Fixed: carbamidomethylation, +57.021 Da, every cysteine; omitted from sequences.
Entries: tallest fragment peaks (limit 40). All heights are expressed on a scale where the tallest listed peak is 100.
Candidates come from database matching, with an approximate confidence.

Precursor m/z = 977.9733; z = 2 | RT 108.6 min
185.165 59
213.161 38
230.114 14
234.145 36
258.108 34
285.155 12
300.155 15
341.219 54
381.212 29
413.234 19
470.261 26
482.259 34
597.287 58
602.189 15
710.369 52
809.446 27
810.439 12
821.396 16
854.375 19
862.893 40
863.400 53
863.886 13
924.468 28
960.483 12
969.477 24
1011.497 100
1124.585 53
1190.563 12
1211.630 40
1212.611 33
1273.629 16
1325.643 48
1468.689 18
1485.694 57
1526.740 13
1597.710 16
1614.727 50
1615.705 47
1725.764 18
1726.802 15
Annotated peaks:
  234.145 y(2) +SK
  381.212 y(3) +F
  482.259 y(4) +T
  597.287 y(5) +D
  710.369 y(6) +L
  809.446 y(7) +V
  924.468 y(8) +D
  1011.497 y(9) +S
  1124.585 y(10) +L
  1211.630 y(11) +S
  1325.643 y(12) +N
  1485.694 y(13) +C
  1614.727 y(14) +E
  213.161 b(2) +LV
  341.219 b(3) +Q
  470.261 b(4) +E
  1468.689 y(13)-NH3
  1597.710 y(14)-NH3
  1725.764 y(15)-NH3
  862.893 y(15)-H2O++
  863.400 y(15)-NH3++
  185.165 a(2)
  969.477 precursor-NH3++
  230.114 internal QE-CO
  258.108 internal QE
ID: LVQECNSLSDVLDTFSK
Assignment confidence: 99%
Competing matches: -
Modifications: only the fixed ones; Chemical formula: C83H135N21O31S; Theoretical neutral mass: 1953.9354 Da; Error: -1.7 ppm; Intensity explained: 79%; Cleavages seen: 14 of 16; Precursor neutral mass: 1953.932 Da

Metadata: Organism: Cricetulus griseus. For digestion, trypsin was used. Mass spectrometer Orbitrap Eclipse, fragmentation HCD.